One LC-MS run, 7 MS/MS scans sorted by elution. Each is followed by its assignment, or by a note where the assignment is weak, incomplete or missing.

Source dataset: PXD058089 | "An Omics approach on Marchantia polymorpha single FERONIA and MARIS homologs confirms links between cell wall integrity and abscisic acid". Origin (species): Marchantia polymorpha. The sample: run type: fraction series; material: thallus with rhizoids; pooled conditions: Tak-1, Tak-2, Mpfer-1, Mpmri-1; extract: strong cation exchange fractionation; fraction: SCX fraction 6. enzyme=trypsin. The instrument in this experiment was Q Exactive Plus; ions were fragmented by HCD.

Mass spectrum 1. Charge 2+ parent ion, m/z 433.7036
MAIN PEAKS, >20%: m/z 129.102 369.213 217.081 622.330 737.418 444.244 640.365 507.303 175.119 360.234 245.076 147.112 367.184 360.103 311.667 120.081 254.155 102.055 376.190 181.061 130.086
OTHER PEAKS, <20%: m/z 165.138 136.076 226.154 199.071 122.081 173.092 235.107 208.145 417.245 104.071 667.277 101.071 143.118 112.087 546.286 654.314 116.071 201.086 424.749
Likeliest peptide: DEDFGKR, fairly confident
PTMs: none; Chemical formula: C36H55N11O14; Monoisotopic mass: 865.3930 Da; Mass error: -0.4 ppm; Bonds covered: 5 of 6
Peak annotations: 217.081: a(2), 622.330: y(5), 507.303: y(4), 175.119: y(1), 360.234: y(3), 245.076: b(2), 367.184: y(6)-H2O 2+, 360.103: b(3), 311.667: y(5) 2+, 120.081: F immonium, 254.155: y(4) 2+, 102.055: E immonium, 376.190: y(6) 2+, 112.087: R-NH3 immonium

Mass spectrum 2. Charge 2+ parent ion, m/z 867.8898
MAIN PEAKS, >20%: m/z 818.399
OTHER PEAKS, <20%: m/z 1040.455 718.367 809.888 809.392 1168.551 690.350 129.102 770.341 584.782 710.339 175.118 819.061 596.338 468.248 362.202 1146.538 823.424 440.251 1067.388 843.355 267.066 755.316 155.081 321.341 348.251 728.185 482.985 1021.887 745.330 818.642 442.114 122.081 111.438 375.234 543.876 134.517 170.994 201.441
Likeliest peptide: unidentified

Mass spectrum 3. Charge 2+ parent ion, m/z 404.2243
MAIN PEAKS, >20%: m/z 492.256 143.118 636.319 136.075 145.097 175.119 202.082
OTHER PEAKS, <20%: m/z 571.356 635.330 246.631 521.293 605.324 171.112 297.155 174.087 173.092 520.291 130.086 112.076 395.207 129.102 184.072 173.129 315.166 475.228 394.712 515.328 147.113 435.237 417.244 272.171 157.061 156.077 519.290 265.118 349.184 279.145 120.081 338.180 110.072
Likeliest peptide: TASILM[Oxidation]R, doubtful
Peak annotations: 145.097: a(2), 175.119: y(1), 571.356: y(5)-CH4SO, 173.092: b(2), 435.237: y(3)

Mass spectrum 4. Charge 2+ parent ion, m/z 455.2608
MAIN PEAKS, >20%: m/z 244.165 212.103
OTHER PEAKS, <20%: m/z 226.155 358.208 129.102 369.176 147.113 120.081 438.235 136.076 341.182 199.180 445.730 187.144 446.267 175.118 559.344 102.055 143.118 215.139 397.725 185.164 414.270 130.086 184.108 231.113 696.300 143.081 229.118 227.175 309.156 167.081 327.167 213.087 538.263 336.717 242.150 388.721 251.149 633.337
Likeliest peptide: unassigned

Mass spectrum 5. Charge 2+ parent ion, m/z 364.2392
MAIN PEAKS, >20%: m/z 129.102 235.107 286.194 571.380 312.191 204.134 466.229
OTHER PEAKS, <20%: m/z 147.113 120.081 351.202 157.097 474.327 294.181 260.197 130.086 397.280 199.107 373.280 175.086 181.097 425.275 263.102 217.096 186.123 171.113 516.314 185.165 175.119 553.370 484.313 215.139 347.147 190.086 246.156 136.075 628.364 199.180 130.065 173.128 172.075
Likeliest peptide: GVPTLIK, fairly confident
PTMs: none; Chemical formula: C34H62N8O9; Monoisotopic mass: 726.4640 Da; Mass error: -0.2 ppm; Bonds covered: 5 of 6; Source protein: Thioredoxin domain-containing protein (AXG93_3105s1050, A0A176WJ45)
Peak annotations: 129.102: a(2), 286.194: y(5) 2+, 571.380: y(5), 312.191: int(PTL), 147.113: y(1), 157.097: b(2), 474.327: y(4), 294.181: int(PTL-H2O), 260.197: y(2), 130.086: y(1)-NH3, 199.107: int(PT), 373.280: y(3), 181.097: int(PT-H2O), 425.275: int(PTLI), 171.113: int(PT-CO), 553.370: y(5)-H2O, 215.139: int(TL)

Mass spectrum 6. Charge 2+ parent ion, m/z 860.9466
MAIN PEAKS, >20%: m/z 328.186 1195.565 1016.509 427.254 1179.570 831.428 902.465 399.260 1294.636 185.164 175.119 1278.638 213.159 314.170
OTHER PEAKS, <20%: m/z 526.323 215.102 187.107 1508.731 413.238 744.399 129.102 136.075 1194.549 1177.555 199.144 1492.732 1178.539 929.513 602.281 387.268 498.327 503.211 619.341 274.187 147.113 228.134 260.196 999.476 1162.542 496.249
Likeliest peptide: unknown

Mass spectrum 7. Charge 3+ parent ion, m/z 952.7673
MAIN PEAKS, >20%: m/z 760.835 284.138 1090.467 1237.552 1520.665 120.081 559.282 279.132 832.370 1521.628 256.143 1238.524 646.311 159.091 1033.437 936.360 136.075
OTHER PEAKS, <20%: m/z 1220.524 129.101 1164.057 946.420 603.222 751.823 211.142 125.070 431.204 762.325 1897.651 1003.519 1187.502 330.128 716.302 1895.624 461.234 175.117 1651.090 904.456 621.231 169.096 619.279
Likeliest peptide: SSTDTELSDLSSIPWFGSNGESPASER, fairly confident
PTMs: none; Chemical formula: C120H182N32O49; Monoisotopic mass: 2855.2733 Da; Mass error: +2.4 ppm; Bonds covered: 11 of 26
Peak annotations: 760.835: y(14) 2+, 284.138: int(PW), 1090.467: y(11), 1237.552: y(12), 1520.665: y(14), 120.081: F immonium, 559.282: y(5), 832.370: y(8), 256.143: int(PW-CO), 646.311: y(6), 159.091: W immonium, 1033.437: y(10), 936.360: b(9), 1220.524: y(12)-NH3, 946.420: y(9), 603.222: b(6)-H2O, 751.823: y(14)-H2O 2+, 211.142: int(IP), 431.204: int(PWF), 716.302: b(7)-H2O, 175.117: y(1), 621.231: b(6), 169.096: int(PA), 619.279: y(12) 2+